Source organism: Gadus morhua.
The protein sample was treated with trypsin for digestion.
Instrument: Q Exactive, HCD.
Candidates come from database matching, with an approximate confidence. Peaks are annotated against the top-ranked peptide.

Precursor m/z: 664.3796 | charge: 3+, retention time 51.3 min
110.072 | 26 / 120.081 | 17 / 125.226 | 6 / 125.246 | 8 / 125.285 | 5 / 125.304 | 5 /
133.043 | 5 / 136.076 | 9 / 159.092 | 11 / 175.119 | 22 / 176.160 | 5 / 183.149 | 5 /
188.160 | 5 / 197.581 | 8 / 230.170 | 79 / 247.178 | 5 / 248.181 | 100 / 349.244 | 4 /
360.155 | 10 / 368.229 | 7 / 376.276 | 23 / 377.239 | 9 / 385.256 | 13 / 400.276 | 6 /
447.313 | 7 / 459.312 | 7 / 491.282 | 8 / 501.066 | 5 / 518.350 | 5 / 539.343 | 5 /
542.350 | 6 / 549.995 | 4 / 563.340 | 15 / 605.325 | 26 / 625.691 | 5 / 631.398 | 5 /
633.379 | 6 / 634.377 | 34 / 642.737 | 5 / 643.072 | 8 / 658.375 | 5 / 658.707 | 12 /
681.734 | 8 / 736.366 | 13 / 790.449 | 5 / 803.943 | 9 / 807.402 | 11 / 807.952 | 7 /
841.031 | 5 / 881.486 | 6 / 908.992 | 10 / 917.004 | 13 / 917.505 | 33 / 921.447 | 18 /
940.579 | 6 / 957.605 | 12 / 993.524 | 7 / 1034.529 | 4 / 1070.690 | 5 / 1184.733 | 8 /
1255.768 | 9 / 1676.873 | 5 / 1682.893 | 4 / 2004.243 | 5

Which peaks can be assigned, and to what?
{"120.081": "immonium F", "175.119": "y1", "230.170": "cleaved tag", "349.244": "a1", "368.229": "y3-NH3", "377.239": "b1", "385.256": "y3", "491.282": "b2", "605.325": "b3", "658.375": "precursor-H2O+++", "658.707": "precursor-NH3+++", "736.366": "b4", "803.943": "b10++", "807.402": "b5", "807.952": "y12++", "921.447": "b6", "940.579": "y6-NH3", "957.605": "y6", "1034.529": "b7", "1070.690": "y7", "1184.733": "y8", "1255.768": "y9"}

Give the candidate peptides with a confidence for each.
[TMT6plex]-FNNMANINTK[TMT6plex]PLR - 99%

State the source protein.
Apolipoprotein Bb, tandem duplicate 1 (A0A8C5B269), residues 3798 to 3810 (shared; other genes: 3).

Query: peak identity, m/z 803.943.
The annotation at m/z 803.943 is b10++, which stands for the first 10 residues (FNNMANINTK), charge 2+.

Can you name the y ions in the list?
y1, y3, y6, y7, y8, y9 and y12.

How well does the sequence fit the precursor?
Error in ppm: -0.9 (calculated m/z 664.3802).